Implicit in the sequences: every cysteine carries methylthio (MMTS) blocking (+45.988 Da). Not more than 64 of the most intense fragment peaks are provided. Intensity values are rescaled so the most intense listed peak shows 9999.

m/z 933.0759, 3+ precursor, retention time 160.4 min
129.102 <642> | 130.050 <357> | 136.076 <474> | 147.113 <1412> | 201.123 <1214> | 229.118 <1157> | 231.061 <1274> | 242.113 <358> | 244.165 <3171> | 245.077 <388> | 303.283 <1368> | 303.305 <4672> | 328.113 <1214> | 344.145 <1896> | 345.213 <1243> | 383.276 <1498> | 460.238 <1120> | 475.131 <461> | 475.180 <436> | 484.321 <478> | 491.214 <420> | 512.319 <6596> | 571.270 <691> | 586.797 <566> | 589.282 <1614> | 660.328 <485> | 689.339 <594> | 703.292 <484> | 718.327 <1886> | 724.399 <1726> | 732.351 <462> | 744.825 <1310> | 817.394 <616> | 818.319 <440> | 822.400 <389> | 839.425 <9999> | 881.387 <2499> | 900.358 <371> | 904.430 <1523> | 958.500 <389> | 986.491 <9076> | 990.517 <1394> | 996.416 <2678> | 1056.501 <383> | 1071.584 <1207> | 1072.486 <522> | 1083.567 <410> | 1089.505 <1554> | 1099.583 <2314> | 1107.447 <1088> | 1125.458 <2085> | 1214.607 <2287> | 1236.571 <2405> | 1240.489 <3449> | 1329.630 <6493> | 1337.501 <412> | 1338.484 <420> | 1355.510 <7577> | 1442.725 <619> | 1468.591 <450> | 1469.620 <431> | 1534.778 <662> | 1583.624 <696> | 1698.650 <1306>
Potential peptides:
  RIIEPDDFLDDLDDEDYEEDTPK (99%)
Molecular formula: C120H177N27O50 | Mass error: -2.8 ppm | Observed mass: 2796.206 Da | Order taken from the database: R1-I3, P5-D6
Fragment assignments:
y1-H2O 129.102
imm. Y 136.076
y1 147.113
internal LD-CO 201.123
internal LD 229.118
internal DD 231.061
y2 244.165
internal DE 245.077
internal PDD 328.113
internal LDD 344.145
y3 345.213
b3 383.276
y4 460.238
internal DDED 475.131
internal PDDF 475.180
a4 484.321
internal DDFL 491.214
b4 512.319
y5-H2O 571.270
y5 589.282
internal PDDFLD 703.292
y6 718.327
b6 724.399
b7-NH3 822.400
b7 839.425
y7 881.387
a8 958.500
b8 986.491
y8 996.416
a9 1071.584
b9 1099.583
y9-H2O 1107.447
y9 1125.458
b10 1214.607
y10 1240.489
b11 1329.630
y11-H2O 1337.501
y11-NH3 1338.484
y11 1355.510
b12 1442.725
y12 1468.591
y13 1583.624
y14 1698.650
Likely also present: SGPFGQIFRPDNFVFGQSGAGNNWAK, charge 3, m/z 933.45; its peaks: b3 242.113, y6 689.339, y8 817.394, y9 904.430, b9 990.517, y11 1089.505, y12 1236.571

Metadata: In terms of species, the sample is from Mus musculus. The sample: strain: TSGFP trophoblast stem cell line; material: trophoblast stem cells; genotype: Tbl1x-3xFlag overexpression; treatment: PD0325901; dose: 3 µM; extract: anti-FLAG co-immunoprecipitation of nuclear extract, on-bead digest; method: Q Exactive HF. Enzyme: trypsin. These are HCD spectra.